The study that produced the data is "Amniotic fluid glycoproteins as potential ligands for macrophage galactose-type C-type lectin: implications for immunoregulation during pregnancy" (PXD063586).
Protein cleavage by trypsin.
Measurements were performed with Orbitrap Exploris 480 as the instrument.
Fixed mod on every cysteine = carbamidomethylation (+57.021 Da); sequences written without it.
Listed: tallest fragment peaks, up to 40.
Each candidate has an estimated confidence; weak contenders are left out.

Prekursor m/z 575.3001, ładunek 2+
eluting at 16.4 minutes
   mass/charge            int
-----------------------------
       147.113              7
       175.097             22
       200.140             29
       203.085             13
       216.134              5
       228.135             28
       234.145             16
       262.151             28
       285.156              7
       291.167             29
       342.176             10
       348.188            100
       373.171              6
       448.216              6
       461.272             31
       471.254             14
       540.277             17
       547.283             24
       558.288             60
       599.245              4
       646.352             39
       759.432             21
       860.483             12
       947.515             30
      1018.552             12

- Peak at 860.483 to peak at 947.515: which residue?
  Observed difference: 87.032. Matching residue: serine (S). Residue mass: 87.032.

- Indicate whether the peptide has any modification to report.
  No, none.

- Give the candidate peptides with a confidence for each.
  MASTLVVADSR
Estimated confidence: almost certain, 99%

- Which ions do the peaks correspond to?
  203.09 (b2), 262.15 (y2), 373.17 (internal VADS), 448.22 (y4), 547.28 (y5), 646.35 (y6), 759.43 (y7), 860.48 (y8), 947.52 (y9), 1018.55 (y10)

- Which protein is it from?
  Vascular endothelial growth factor receptor 1 (FLT1, P17948), residues 518 to 528.

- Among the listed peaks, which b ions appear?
  b2.